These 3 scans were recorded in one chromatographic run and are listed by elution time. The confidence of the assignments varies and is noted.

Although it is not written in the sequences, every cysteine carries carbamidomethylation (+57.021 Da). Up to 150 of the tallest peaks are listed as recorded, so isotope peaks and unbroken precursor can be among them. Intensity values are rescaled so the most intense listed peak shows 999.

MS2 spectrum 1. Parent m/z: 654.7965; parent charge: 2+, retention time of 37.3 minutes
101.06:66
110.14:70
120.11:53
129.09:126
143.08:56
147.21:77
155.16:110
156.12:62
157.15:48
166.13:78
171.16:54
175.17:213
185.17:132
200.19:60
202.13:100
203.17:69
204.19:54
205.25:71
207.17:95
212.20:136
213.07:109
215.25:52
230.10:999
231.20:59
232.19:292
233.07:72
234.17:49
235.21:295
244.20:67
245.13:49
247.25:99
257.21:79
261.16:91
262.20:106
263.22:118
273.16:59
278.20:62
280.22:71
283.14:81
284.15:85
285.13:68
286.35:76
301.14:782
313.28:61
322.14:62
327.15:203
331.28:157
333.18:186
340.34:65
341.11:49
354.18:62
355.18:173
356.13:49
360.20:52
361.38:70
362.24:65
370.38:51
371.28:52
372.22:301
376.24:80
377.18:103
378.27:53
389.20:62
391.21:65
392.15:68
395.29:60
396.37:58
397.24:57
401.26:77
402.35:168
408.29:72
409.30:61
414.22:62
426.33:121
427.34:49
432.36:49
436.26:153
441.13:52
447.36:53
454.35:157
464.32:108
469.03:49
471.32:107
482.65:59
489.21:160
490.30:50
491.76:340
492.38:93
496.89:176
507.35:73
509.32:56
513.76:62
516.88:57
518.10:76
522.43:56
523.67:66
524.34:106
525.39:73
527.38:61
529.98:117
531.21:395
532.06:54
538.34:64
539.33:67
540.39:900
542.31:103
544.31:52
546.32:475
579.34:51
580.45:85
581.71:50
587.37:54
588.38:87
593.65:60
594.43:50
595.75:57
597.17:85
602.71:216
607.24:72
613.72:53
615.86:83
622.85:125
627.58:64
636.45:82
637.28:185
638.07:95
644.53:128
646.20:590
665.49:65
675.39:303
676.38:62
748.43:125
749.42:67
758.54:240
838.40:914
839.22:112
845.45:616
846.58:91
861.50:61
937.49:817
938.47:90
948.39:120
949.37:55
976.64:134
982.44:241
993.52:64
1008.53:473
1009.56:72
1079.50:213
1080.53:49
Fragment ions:
230.10  b2
838.40  y8
540.39  y11++
937.49  y9
301.14  b3
646.20  precursor-H2O++
546.32  y6
1008.53  y10
675.39  y7
372.22  b4
232.19  y2
1079.50  y11
175.17  y1
355.18  b4-NH3
402.35  y4
489.21  y5
331.28  y3
212.20  b2-H2O
839.22  y8 isotope
471.32  b5 or y5-H2O
202.13  a2
938.47  y9 isotope
284.15  b3-NH3
283.14  b3-H2O
1009.56  y10 isotope
354.18  b4-H2O
676.38  y7 isotope
313.28  y3-H2O
273.16  a3
490.30  y5 isotope
356.13  b4-NH3 isotope
1080.53  y11 isotope
Ranking:
  DNAAVM(+31.99)EGSAVGR (confidence 90%)
Formula: C50H85N17O22S
Order not shown by the fragments: D1-N2

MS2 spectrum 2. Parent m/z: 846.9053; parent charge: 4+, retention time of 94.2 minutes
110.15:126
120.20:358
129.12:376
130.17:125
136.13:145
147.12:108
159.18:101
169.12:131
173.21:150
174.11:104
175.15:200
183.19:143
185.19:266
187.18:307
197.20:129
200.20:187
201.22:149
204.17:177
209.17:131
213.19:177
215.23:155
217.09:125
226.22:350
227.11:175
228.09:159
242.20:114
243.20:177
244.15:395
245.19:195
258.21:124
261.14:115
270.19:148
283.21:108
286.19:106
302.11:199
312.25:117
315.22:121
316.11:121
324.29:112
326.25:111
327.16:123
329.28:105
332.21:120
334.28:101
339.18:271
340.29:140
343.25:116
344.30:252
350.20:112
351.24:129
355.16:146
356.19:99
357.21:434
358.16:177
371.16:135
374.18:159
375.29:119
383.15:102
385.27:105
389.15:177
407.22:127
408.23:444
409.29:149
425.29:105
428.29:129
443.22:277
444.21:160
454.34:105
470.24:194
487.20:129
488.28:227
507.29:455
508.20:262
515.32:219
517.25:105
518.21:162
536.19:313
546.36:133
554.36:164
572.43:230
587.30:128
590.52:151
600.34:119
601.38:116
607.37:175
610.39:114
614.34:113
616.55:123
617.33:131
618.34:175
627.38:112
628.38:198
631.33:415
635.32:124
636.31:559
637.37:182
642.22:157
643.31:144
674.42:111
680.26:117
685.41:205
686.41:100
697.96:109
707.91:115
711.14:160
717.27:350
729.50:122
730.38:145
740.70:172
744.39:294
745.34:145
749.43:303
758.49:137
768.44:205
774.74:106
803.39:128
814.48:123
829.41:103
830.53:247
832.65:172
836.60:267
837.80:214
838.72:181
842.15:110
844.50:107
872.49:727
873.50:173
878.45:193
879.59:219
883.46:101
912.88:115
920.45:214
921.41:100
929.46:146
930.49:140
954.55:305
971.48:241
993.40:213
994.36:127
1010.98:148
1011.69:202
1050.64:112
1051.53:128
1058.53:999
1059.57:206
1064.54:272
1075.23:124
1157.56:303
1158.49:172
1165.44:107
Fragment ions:
636.31  y6
507.29  y5
408.23  y4
357.21  b3
244.15  b2
129.12  y1-H2O
226.22  b2-H2O
717.27  b19+++
187.18  y2-NH3
954.55  b17++
749.43  y7
1064.54  y10
515.32  b5
993.40  y9
628.38  b6
878.45  y8
637.37  y6 isotope
204.17  y2
618.34  y6-H2O
409.29  y4 isotope
1010.98  b18++
351.24  y3
994.36  y9 isotope
110.15  immonium H
1075.23  b19++
729.50  b7
610.39  b6-H2O
147.12  y1
844.50  b8
329.28  a3
Ranking:
  DKLSAITDW(+31.99)SAENVHHAIQATADELEVGM(+15.99)GK (confidence 75%)

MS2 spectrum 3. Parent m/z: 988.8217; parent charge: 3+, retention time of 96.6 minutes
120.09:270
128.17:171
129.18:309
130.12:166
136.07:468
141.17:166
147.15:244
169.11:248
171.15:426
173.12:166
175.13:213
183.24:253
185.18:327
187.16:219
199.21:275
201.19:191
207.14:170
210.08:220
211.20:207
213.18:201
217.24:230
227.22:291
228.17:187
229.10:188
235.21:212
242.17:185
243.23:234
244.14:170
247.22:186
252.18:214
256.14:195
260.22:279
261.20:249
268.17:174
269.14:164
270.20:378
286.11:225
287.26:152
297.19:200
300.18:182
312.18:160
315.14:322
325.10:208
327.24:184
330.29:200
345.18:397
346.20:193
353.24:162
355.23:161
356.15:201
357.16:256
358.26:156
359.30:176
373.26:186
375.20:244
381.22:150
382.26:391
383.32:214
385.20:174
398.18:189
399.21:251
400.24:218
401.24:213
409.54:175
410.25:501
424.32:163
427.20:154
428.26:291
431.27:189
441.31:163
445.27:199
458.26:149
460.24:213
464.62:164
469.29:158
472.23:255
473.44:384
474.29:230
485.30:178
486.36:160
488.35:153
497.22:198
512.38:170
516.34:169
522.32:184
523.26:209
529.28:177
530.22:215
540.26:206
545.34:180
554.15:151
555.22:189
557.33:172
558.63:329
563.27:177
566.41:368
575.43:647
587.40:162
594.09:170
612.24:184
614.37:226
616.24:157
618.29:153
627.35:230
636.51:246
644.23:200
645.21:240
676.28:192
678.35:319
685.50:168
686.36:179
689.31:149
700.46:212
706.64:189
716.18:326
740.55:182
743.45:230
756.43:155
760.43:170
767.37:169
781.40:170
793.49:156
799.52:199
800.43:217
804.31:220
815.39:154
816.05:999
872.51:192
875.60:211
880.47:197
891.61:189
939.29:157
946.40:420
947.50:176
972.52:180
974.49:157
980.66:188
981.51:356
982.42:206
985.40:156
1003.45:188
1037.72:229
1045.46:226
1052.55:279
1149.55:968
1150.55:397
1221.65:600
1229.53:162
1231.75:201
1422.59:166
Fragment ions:
1149.55  y10
575.43  y10++
410.25  b5-H2O
946.40  b11
1150.55  y10 isotope
981.51  y8
716.18  b16++
315.14  b8++
678.35  y5
129.18  b2
428.26  b5
260.22  y2
1052.55  y9
357.16  b4
147.15  y1
243.23  y2-NH3 or b6++
1045.46  b12
982.42  y8 isotope
880.47  y7
373.26  y3
242.17  b3
485.30  b6
947.50  b11 isotope
781.40  b10-H2O
793.49  y6
Ranking:
  AGLDAGSGAVM(+15.99)VALNSLNGTPATSDSW(+31.99)LLK (confidence 85%)
Formula: C126H206N34O46S
Order not shown by the fragments: A1-G2, S7-G8, A9-M11, A13-S16, L17-T20, S26-W27

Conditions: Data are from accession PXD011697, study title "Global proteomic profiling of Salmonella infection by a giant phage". Sample details: organism: Salmonella enterica serovar Typhimurium; material: cells; medium: M9CA medium with glucose. Protease: trypsin. Source instrument: Orbitrap Fusion Lumos. Fragment tolerance: 0.5 m/z.